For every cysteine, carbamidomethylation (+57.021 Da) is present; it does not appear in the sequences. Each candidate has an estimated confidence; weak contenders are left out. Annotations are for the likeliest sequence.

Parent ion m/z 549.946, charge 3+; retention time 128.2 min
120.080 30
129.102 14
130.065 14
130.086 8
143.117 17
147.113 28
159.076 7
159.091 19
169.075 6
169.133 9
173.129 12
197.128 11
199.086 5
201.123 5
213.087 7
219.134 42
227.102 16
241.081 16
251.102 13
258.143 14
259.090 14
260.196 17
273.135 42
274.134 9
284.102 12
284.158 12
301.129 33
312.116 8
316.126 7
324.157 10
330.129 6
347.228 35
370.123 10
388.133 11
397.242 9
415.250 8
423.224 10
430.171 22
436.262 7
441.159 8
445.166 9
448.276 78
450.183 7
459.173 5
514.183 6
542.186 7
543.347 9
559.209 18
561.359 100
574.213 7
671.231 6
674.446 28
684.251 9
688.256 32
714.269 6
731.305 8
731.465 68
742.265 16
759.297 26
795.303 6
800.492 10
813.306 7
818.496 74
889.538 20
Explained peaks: y1 = 147.113, y2 = 260.196, y3 = 347.228, y4 = 448.276, y5 = 561.359, y6 = 674.446, y7 = 731.465, y8 = 818.496, y9 = 889.538, b2 = 301.129, b3 = 430.171, b4 = 559.209, b5 = 688.256, b6 = 759.297, y1-H2O = 129.102, y1-NH3 = 130.086, y5-H2O = 543.347, y8-H2O = 800.492, y9-H2O++ = 436.262, b2-NH3 = 284.102, b4-NH3 = 542.186, b5-NH3 = 671.231, b6-NH3 = 742.265, b7-NH3 = 813.306, a2 = 273.135, AS internal = 159.076, SL-CO internal = 173.129, SL internal = 201.123, EE-H2O internal = 241.081, SGL internal = 258.143, EE internal = 259.090, EEA-H2O internal = 312.116, WE internal = 316.126, EEA internal = 330.129, EEE-H2O internal = 370.123, EEE internal = 388.133, EEEA internal = 459.173, WEEE internal = 574.213, immonium W = 159.091
Proposed sequence: NWEEEAASGLLTSLK (near certain, 99%)
Monoisotopic mass: 1646.8152 Da
Explained intensity: 75%
Bond coverage: 13 of 14
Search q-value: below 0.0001
From protein: Apolipoprotein B-100 (APOB, P04114)
Precursor neutral mass: 1646.816 Da
Specificity: one end was not made by the enzyme

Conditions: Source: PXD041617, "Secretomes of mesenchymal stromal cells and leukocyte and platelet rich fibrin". The sample was prepared from Homo sapiens. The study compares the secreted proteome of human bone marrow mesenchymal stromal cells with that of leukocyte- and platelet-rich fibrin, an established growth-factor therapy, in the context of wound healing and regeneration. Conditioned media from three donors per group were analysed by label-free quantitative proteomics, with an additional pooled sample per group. The enzyme used for digestion was trypsin. The spectra come from LTQ Orbitrap Elite, and fragmentation was by HCD.